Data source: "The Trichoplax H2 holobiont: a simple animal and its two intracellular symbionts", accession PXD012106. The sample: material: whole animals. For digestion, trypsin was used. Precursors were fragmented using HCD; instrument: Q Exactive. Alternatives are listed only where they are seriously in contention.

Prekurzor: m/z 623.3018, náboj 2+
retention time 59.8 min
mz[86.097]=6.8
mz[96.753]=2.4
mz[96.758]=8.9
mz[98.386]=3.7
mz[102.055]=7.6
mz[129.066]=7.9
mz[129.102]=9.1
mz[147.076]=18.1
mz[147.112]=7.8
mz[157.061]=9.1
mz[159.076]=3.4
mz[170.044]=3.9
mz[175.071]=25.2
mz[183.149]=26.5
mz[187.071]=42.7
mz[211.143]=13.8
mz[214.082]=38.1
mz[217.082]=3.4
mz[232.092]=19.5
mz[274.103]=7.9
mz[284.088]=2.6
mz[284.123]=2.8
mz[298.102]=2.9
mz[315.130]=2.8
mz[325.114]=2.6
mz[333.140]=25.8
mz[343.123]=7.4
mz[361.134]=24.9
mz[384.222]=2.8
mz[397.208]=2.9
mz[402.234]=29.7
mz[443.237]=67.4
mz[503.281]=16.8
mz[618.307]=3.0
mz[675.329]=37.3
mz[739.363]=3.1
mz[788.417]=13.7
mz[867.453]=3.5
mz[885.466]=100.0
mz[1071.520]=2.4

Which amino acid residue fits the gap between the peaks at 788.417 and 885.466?
Peak-to-peak difference 97.049; matches proline (P), residue mass 97.053.

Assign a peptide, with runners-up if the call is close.
SSGEPIGDTPSAK
Assignment confidence: 99%

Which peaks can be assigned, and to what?
y9 885.466, y9^2 443.237, internal GE 187.071, b3-H2O 214.082, y7 675.329, y4 402.234, internal PI-CO 183.149, a4 333.140, b2 175.071, b4 361.134, b3 232.092, a2 147.076, y5 503.281, internal PI 211.143, y8 788.417, b2-H2O 157.061, y1-H2O 129.102, internal SGE 274.103, y1 147.112, immonium E 102.055, b4-H2O 343.123, immonium L/I 86.097, y9-H2O 867.453, internal DT 217.082, internal SA 159.076, y6 618.307, internal GEPI 397.208, internal GEP 284.123, y4-H2O 384.222, y11 1071.520